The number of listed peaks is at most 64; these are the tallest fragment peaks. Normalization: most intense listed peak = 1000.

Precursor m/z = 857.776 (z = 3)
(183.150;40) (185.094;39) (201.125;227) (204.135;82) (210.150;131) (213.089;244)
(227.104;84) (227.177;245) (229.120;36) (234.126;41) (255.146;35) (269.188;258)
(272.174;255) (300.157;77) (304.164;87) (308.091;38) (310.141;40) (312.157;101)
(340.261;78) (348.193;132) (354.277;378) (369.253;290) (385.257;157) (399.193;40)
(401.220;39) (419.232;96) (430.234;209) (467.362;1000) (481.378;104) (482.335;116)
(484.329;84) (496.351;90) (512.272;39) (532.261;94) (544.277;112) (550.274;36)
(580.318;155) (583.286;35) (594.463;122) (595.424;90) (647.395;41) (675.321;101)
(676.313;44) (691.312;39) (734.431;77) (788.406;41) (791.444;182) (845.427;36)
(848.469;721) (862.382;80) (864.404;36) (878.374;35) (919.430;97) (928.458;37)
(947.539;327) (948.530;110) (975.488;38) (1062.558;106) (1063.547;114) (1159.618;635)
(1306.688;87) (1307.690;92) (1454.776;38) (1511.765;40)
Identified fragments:
y2 +PR 272.174
y3 +L 385.257
y4 +V 484.329
y5 +Y 647.395
y6 +S 734.431
y7 +G 791.444
y8 +G 848.469
y9 +V 947.539
y10 +D 1062.558
y11 +P 1159.618
y11(2+) 580.318
y12 +F 1306.688
b2 +TV 201.125
b3 +F 348.193
b4 +A 419.232
b5 +M 550.274
y2-NH3 255.146
b4-H2O 401.220
b5-H2O 532.261
internal-PD-CO 185.094
internal-PD 213.089
internal-PE 227.104
internal-PDV 312.157
internal-PETA 399.193
internal-PETAI 512.272
y12 13C 1307.690
ID: TVFAMPETAIGFFPDVGGSYVLPR, almost certain, 99%
Theoretical neutral mass: 2570.2879 Da
Explained intensity: 47%
Bond coverage: 15 of 23
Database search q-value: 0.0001
Protein's organism: Ixodes scapularis
Probable second peptide in the scan: HM[Oxidation]YFPWLADIEDMDIMNPEGK [z=3] - y2 204.135, y4 430.234, y5 544.277, y6 675.321, y7 788.406, b6 878.374

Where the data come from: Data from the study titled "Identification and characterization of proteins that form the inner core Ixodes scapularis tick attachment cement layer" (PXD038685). Organisms in this study: Ixodes scapularis and Oryctolagus cuniculus. Sample conditions: extract: urea protein extract, trypsin digest. Proteolysis was carried out with trypsin. These spectra were measured on Q Exactive HF.